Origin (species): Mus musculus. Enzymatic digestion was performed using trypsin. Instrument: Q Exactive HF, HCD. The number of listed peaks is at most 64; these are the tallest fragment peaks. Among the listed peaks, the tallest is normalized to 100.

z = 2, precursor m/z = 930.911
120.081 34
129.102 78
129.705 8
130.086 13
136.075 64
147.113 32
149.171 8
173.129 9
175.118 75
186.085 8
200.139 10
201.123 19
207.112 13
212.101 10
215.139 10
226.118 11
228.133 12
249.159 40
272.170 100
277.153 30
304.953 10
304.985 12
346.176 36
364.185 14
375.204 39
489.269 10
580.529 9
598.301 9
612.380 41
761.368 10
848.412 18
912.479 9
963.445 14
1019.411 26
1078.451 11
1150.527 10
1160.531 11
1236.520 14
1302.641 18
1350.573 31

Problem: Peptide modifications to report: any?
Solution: Yes, specifically deamidation on N8.

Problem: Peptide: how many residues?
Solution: It has 18 residues.

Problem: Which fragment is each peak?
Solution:
* 147.113 = y1
* 489.269 = y4
* 761.368 = y8
* 848.412 = y9
* 963.445 = y10
* 1078.451 = y11
* 1236.520 = y13
* 1350.573 = y14
* 277.153 = b2
* 364.185 = b3
* 129.102 = y1-H2O
* 130.086 = y1-NH3
* 346.176 = b3-H2O
* 249.159 = a2
* 120.081 = Imm-F
* 136.075 = Imm-Y

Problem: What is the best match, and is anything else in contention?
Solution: IYSFNSAN[+0.9840]DSGGSANLDK, 0.98

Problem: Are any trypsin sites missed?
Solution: Count: 0.

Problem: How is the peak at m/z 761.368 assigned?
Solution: Peak at m/z 761.368, assigned y8: the last 8 residues (GGSANLDK), charge 1+.

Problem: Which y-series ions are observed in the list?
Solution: y1, y4, y8, y9, y10, y11, y13 and y14.